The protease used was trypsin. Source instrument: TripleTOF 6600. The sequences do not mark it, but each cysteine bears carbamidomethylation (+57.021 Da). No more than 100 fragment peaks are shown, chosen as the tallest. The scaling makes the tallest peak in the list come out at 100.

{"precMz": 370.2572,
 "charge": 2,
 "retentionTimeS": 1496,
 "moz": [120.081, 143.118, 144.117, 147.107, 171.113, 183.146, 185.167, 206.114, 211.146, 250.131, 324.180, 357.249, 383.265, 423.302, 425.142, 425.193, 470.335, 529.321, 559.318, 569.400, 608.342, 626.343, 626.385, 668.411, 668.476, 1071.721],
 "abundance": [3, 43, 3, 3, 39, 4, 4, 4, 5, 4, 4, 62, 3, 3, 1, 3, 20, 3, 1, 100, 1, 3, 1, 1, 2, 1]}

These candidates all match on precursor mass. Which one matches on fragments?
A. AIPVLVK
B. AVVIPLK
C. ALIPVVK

AVVIPLK, labeled B.

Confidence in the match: firm
Annotation:
y5: 569.400
y3: 357.249
a2: 143.118
b2: 171.113
y4: 470.335
int(IP): 211.146
b4: 383.265
y6: 668.476